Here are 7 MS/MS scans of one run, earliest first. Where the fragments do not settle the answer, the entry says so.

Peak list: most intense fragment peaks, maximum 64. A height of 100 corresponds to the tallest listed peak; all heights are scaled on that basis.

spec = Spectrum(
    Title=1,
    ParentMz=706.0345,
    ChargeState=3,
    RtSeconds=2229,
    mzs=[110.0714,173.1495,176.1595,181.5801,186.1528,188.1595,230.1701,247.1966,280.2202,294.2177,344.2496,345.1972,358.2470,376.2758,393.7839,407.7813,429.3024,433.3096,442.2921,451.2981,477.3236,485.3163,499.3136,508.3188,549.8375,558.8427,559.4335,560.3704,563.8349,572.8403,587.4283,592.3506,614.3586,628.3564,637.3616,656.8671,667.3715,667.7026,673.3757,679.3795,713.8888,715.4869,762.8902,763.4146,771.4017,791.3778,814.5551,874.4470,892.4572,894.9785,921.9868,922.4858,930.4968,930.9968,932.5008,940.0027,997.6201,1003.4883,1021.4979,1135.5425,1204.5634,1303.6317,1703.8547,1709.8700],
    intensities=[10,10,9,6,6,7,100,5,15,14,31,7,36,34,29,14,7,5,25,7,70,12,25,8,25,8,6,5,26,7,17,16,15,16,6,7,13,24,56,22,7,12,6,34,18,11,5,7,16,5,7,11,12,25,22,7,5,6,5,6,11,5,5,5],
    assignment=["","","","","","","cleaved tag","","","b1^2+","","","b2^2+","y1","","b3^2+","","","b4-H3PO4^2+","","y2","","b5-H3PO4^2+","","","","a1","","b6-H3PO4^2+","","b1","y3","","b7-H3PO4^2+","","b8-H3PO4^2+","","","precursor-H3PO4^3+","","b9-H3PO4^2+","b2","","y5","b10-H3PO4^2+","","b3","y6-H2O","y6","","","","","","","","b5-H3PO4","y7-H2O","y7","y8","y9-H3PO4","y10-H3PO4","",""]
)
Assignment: [+229.1629]-K[+229.1629]QVS[+79.9663]NEEGNDTK[+229.1629]
Match confidence: 99%
Competing matches: none
Precursor error: -0.0 ppm

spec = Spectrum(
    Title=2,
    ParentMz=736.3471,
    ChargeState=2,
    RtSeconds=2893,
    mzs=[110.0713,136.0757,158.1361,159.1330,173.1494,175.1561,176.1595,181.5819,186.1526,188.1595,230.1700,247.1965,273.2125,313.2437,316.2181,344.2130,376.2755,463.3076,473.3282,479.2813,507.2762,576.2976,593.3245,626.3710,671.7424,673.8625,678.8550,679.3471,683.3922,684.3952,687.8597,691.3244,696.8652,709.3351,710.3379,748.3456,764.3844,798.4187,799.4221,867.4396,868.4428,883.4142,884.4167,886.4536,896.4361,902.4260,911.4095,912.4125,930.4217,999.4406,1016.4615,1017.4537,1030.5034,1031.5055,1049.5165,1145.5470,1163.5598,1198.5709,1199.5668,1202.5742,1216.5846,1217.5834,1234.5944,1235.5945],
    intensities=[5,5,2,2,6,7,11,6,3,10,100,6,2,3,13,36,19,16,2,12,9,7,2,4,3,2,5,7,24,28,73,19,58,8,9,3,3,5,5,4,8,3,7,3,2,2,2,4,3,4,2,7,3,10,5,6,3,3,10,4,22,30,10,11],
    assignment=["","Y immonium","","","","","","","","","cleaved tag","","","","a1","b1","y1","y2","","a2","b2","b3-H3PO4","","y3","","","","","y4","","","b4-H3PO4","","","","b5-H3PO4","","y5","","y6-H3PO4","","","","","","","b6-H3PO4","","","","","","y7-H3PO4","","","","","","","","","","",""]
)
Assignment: [+229.1629]-NYS[+79.9663]DGYSK[+229.1629]
Match confidence: 99%
Competing matches: none
Precursor error: -0.1 ppm

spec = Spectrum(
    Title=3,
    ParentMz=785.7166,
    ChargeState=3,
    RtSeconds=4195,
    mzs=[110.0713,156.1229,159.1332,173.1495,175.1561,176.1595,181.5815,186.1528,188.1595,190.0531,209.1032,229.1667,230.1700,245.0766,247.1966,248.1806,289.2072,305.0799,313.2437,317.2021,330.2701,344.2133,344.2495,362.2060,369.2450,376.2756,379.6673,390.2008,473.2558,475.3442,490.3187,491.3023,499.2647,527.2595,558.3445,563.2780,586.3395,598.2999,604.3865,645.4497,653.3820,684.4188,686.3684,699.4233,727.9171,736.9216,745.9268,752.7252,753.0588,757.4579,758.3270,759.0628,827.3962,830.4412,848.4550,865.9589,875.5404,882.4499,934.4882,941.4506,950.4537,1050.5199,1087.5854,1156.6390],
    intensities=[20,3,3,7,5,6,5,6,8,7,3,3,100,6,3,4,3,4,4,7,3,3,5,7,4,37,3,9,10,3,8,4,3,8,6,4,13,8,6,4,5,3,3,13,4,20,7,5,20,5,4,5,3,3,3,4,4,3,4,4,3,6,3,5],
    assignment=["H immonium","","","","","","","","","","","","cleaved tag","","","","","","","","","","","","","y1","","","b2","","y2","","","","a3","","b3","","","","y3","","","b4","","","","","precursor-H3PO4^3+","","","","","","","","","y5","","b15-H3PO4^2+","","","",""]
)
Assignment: [+229.1629]-ENILHNGS[+79.9663]GEINDYNK[+229.1629]
Match confidence: 90%
Competing matches: none
Precursor error: -1.3 ppm

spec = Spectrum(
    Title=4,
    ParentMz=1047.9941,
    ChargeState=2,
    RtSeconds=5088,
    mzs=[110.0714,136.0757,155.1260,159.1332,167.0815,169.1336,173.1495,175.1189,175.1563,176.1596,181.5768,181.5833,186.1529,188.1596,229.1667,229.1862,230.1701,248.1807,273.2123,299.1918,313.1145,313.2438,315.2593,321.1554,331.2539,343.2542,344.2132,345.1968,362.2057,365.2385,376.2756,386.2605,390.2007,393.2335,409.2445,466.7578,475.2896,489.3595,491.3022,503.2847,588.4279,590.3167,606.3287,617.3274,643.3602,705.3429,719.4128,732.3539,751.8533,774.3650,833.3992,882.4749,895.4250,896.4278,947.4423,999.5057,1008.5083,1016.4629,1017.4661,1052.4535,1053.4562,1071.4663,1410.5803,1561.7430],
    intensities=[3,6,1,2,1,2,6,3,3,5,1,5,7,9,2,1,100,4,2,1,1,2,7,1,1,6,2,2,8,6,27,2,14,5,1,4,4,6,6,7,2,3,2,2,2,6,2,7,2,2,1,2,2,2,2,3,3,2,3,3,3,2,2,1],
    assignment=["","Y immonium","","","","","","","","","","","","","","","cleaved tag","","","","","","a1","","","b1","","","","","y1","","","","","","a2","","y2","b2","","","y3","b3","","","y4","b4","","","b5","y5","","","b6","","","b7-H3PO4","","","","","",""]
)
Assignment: [+229.1629]-IC[+57.0215]NDTNS[+79.9663]VYLDDK[+229.1629]
Match confidence: 95%
Competing matches: none
Precursor error: -0.5 ppm

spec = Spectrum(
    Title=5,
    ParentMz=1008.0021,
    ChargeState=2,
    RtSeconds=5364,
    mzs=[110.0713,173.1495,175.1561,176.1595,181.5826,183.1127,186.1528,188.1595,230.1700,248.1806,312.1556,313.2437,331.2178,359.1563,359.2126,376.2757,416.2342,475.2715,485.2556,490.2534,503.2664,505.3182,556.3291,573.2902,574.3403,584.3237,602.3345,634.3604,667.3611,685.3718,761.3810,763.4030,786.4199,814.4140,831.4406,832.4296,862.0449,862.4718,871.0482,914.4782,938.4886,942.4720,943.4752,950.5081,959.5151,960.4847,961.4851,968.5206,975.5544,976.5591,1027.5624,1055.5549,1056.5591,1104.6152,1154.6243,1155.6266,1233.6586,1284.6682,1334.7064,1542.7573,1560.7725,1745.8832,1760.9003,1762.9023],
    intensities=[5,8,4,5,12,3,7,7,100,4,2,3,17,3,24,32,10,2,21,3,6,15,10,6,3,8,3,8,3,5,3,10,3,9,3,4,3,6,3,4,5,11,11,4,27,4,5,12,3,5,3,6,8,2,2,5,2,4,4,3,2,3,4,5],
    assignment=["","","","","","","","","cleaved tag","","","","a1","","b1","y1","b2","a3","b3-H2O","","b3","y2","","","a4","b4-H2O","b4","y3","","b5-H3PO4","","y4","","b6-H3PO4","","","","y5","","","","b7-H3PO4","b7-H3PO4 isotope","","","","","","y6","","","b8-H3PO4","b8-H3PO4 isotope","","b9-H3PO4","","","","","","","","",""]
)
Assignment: [+229.1629]-EGSVT[+79.9663]EQLVEEEK[+229.1629]
Match confidence: 98%
Competing matches: none
Precursor error: -0.8 ppm

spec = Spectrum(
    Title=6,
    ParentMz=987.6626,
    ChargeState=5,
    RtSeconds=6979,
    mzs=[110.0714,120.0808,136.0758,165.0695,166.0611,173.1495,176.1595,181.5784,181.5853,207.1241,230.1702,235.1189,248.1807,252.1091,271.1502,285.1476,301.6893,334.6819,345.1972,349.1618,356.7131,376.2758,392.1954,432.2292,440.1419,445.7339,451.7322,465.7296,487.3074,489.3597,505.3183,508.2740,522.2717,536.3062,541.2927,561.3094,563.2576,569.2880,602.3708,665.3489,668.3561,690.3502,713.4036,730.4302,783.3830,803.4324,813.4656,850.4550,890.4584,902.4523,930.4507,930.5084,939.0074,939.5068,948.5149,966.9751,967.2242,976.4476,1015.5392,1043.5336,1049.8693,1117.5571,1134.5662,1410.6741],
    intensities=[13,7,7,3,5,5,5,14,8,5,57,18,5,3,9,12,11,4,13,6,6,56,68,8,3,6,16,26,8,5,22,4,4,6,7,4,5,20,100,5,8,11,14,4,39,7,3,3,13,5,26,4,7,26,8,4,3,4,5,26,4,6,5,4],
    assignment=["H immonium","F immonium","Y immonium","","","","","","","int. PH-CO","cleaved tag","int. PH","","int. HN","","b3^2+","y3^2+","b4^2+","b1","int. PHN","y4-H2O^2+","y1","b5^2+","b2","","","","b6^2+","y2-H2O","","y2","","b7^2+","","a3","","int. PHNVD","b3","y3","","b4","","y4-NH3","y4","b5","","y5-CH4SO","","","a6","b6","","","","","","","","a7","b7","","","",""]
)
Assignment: [+229.1629]-DSHVDFIPHNVDANLDK[+229.1629]RDEQIEYIS[+79.9663]ES[+79.9663]GDM[+15.9949]QPEK[+229.1629]
Match confidence: 40%
Competing matches: [+229.1629]-DSHVDFIPHNVDANLDK[+229.1629]RDEQIEY[+79.9663]ISES[+79.9663]GDM[+15.9949]QPEK[+229.1629] (25%); [+229.1629]-DSHVDFIPHNVDANLDK[+229.1629]RDEQIEY[+79.9663]IS[+79.9663]ESGDM[+15.9949]QPEK[+229.1629] (20%)
Positional isomers that this scan does not fully resolve.

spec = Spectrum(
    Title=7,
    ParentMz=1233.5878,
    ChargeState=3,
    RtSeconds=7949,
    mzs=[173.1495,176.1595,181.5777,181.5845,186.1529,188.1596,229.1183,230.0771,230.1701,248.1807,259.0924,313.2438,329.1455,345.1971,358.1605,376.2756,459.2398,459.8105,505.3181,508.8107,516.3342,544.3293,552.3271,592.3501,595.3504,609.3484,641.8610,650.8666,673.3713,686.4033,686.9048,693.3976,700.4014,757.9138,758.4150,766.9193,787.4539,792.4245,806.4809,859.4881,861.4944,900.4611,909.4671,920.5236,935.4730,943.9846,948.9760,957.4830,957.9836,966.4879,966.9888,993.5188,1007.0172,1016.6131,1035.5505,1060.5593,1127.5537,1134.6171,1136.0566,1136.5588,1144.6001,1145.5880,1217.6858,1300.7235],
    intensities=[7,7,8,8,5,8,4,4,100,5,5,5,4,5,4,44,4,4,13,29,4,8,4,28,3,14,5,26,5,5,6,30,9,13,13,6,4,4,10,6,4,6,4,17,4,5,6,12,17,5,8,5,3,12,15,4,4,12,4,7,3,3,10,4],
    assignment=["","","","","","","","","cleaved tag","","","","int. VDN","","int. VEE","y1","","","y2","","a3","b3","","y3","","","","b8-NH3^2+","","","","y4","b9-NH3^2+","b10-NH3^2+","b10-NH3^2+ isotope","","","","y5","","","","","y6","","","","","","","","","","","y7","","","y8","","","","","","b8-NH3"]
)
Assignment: [+42.0106]-GSK[+229.1629]K[+229.1629]NSNTVDS[+79.9663]S[+79.9663]ENVEEVVDNLTSEK[+229.1629]
Match confidence: 30%
Competing matches: [+42.0106]-GSK[+229.1629]K[+229.1629]NS[+79.9663]NTVDS[+79.9663]SENVEEVVDNLTSEK[+229.1629] (10%); [+42.0106]-GSK[+229.1629]K[+229.1629]NS[+79.9663]NT[+79.9663]VDSSENVEEVVDNLTSEK[+229.1629] (10%); [+42.0106]-GSK[+229.1629]K[+229.1629]NS[+79.9663]NTVDSS[+79.9663]ENVEEVVDNLTSEK[+229.1629] (10%)
Positional isomers that this scan does not fully resolve.

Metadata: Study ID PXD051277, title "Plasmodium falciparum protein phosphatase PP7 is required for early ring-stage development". The sample material stems from Plasmodium falciparum 3D7. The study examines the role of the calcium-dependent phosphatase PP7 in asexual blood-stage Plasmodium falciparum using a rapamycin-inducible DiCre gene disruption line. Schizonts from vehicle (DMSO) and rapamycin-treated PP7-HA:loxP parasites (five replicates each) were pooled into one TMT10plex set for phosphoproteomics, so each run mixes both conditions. Experimental condition: strain: 3D7 DiCre PP7-HA:loxP; material: schizonts (saponin-lysed parasite pellet); medium: RPMI 1640 with Albumax II in human erythrocytes; extract: SMOAC phosphopeptide enrichment, basic reversed-phase fractionation; tmt channels: vehicle (DMSO) vs rapamycin-induced PP7 disruption, 5 each; fraction: fraction 4. Cleaved with trypsin. Acquisition: HCD on Orbitrap Eclipse.